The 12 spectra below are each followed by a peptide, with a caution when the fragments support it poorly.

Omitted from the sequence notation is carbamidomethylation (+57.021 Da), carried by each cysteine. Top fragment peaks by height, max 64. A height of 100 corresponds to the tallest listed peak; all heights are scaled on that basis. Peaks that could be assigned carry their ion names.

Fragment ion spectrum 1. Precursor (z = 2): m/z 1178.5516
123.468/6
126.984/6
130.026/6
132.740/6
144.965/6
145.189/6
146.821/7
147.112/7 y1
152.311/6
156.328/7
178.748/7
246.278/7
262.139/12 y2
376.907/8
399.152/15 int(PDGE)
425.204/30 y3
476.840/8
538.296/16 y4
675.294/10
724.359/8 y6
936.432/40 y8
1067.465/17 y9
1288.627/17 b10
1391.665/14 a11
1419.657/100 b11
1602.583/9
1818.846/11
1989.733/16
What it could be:
#1 VTRDEYFTYLMPDGELYDK selected as M+1, probability 0.90
Backbone bonds with an ion: 7 of 18

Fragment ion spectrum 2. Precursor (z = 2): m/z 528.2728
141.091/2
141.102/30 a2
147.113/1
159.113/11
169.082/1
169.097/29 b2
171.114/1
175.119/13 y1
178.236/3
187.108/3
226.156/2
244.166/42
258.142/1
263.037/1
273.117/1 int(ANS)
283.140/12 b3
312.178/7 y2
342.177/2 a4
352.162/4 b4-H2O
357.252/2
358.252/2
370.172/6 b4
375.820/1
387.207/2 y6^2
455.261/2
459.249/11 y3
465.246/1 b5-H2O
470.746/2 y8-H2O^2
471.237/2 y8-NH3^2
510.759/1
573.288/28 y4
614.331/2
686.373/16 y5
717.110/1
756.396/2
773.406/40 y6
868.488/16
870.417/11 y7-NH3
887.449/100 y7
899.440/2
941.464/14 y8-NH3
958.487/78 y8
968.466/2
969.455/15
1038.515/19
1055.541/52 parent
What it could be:
#1 PANSLNFHR, probability 0.99
Backbone bonds with an ion: 8 of 8

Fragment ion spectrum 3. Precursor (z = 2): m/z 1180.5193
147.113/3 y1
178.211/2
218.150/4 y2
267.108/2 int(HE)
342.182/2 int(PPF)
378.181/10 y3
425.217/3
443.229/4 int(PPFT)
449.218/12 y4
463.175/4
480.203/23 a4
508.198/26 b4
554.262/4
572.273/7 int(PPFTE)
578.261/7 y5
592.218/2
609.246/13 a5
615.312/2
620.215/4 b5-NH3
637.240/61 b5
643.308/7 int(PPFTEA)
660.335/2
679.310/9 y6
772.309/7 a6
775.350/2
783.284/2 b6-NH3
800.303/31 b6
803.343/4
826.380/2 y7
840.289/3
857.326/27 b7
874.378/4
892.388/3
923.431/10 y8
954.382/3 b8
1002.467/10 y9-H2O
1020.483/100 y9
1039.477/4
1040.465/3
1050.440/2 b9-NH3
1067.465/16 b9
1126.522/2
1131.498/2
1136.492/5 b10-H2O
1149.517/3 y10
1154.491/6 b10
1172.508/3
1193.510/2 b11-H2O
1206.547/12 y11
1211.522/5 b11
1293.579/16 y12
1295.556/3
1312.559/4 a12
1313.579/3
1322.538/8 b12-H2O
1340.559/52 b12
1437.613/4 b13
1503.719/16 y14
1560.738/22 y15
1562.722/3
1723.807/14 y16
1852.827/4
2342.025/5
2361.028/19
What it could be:
#1 CLN[-17.0265]HEYGPISGEPPFTEACAK, probability 0.70

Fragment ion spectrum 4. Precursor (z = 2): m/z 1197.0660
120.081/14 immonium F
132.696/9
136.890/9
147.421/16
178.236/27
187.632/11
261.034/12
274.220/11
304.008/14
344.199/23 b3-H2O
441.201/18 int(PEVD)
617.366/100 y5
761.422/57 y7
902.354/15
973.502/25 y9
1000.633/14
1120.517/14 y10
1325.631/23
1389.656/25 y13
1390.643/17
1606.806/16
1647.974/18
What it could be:
#1 LTFTPEVDTPGDM[+15.9949]PN[+0.9840]GSPPIYK, probability 0.40
#2 LTFTPEVDTP[+15.9949]GDMPN[+0.9840]GSPPIYK, probability 0.20

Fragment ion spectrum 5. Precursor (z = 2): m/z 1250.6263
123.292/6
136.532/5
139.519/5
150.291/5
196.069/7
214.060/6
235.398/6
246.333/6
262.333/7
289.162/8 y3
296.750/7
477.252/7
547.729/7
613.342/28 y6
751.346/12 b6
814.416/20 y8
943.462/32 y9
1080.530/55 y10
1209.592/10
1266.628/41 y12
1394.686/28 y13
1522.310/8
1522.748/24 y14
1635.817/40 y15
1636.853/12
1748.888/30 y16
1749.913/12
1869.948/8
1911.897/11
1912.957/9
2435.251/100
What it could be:
#1 IQM[+15.9949]AQYLLQQSVHESNPNLGGR selected as M+1, probability 0.90
Backbone bonds with an ion: 10 of 21

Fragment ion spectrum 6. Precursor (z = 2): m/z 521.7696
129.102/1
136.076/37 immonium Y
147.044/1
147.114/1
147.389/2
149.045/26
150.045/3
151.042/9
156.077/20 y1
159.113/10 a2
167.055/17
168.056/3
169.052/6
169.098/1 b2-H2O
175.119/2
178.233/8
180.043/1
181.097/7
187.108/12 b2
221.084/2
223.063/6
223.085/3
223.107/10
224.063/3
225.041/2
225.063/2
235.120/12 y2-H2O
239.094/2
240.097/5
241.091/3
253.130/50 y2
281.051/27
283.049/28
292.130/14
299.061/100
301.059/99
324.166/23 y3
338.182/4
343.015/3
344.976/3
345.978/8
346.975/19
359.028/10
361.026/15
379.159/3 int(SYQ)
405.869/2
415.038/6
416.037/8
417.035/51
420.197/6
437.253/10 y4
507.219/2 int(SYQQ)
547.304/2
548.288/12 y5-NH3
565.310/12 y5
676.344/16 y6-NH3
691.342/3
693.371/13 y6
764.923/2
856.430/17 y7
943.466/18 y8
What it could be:
#1 VSYQQIAPH, probability 0.99
Backbone bonds with an ion: 8 of 8

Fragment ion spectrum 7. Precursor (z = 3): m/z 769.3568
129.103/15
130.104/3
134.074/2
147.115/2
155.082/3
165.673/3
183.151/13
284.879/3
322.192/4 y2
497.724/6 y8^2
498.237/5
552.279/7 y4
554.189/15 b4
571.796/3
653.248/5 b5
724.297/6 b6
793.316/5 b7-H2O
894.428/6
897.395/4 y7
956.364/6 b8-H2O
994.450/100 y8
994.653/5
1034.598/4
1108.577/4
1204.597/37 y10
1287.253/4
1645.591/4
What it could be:
#1 [+43.0058]-EDEHVASYKPIPETDTEFR, probability 0.40

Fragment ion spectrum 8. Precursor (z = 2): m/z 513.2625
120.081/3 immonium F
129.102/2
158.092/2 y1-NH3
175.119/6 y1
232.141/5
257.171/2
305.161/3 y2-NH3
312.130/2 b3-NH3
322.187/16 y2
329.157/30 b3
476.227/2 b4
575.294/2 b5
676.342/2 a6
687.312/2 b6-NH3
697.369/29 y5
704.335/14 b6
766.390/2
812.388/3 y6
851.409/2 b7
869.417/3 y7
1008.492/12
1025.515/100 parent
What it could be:
#1 RGN[+0.9840]FVEFR, probability 0.99
Backbone bonds with an ion: 7 of 7

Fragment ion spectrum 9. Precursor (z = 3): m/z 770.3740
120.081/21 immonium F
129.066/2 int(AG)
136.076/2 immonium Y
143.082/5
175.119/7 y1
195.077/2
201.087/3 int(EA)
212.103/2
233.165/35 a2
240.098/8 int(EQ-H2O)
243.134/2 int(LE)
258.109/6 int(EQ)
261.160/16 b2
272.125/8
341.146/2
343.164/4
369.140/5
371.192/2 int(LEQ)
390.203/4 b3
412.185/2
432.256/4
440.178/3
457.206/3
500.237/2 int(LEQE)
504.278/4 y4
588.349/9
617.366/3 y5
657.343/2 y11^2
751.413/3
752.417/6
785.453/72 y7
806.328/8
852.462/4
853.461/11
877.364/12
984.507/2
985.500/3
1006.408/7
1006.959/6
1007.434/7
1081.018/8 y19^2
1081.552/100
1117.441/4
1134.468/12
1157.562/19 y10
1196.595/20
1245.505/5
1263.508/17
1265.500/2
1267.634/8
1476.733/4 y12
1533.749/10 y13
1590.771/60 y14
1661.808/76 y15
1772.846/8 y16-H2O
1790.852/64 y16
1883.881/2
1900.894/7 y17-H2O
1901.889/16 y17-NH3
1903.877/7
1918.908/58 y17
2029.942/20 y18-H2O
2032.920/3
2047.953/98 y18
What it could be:
#1 FLEQEAGGYRPCDPAITVER selected as M+1, probability 0.99
Backbone bonds with an ion: 14 of 19

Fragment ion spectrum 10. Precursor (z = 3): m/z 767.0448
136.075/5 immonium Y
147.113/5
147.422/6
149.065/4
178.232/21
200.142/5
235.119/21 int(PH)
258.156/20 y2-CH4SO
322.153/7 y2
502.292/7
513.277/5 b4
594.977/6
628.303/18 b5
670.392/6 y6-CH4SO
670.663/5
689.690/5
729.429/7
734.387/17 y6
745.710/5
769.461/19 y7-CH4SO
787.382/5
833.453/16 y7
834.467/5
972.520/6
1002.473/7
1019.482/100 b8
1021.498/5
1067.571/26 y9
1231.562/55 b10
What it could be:
#1 RQIDDYLDPDPHVLLADM[+15.9949]R selected as M+1, probability 0.90
Backbone bonds with an ion: 7 of 18

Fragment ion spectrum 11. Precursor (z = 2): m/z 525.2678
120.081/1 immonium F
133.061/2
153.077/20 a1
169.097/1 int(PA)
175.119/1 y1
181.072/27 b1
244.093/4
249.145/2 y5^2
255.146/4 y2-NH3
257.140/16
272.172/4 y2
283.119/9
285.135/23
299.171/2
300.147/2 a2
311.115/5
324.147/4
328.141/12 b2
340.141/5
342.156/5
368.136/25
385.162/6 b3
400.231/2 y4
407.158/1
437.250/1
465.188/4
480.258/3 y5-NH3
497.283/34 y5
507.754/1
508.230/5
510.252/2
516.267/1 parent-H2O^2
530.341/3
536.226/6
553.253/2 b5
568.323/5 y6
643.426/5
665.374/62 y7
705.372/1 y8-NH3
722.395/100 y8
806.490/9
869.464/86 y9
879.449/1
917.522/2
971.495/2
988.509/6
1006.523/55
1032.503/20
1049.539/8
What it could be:
#1 [+43.0058]-HFGPAPGAPR, probability 0.90
Backbone bonds with an ion: 8 of 9

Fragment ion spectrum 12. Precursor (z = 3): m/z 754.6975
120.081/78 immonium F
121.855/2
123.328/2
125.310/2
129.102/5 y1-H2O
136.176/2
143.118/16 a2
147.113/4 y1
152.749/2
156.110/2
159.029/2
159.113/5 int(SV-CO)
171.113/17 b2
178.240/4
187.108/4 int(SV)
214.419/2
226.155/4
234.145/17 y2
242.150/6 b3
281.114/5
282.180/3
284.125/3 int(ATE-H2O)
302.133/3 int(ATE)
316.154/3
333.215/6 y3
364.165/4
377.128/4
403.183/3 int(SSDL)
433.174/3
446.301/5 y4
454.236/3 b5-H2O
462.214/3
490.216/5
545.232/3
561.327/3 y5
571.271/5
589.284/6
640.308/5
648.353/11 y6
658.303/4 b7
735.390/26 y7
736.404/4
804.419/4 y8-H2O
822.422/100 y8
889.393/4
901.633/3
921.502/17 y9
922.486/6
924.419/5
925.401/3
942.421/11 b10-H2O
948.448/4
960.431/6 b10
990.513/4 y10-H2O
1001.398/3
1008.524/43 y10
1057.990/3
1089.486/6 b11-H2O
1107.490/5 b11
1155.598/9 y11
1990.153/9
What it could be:
#1 AVATEAN[+0.9840]NSTFFSVSSSDLVSK, probability 0.90
#2 AVATEANN[+0.9840]STFFSVSSSDLVSK, probability 0.05
Backbone bonds with an ion: 15 of 21

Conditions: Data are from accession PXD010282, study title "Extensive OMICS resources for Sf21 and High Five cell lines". The study's record names Spodoptera frugiperda and Trichoplusia ni. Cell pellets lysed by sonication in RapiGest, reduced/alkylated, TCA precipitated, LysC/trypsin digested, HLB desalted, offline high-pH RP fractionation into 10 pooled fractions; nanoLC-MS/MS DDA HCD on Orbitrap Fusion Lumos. The digesting enzyme was trypsin. Charge deconvolution was applied to those fragments whose charge was readable.